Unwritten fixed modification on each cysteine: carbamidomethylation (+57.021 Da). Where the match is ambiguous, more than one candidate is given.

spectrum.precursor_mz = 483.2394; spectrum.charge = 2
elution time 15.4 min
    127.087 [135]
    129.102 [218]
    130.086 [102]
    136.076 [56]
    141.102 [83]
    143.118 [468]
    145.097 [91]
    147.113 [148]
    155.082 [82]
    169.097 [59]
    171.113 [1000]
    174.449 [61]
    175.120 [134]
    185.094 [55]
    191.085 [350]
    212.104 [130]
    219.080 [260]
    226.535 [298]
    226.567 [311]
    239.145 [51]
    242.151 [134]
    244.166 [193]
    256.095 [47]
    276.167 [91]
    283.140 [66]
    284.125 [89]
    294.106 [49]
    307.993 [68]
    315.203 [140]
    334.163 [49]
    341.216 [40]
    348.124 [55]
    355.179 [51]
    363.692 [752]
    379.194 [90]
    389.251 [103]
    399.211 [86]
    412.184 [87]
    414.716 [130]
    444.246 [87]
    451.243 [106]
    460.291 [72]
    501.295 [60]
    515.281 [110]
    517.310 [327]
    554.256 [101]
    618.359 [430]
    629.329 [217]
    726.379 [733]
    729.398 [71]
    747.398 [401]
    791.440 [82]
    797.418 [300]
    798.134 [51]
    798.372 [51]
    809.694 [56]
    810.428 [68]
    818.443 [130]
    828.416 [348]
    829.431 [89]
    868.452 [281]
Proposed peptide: M(ox)AETGALTR
Match probability: 0.99
Monoisotopic mass: 964.4648 Da; Mass error: -0.6 ppm; Share of listed intensity explained: 27%; Cleavages seen: 8 of 8; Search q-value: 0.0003; Observed mass: 964.464 Da
Peak identities: b2-CH4SO+ = 155.082, y1+ = 175.120, a2+ = 191.085, b2+ = 219.080, int. GAL = 242.151, y2+ = 276.167, b3-CH4SO+ = 284.125, b3+ = 348.124, y3+ = 389.251, precursor-CH4SO++ = 451.243, y4+ = 460.291, y5+ = 517.310, y6+ = 618.359, y7-H2O+ = 729.398, y7+ = 747.398, y8+ = 818.443

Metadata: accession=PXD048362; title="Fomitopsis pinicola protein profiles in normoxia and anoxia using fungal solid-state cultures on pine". Taxon: Fomitopsis pinicola. Protease used: trypsin. Instrument of acquisition: Orbitrap Exploris 480.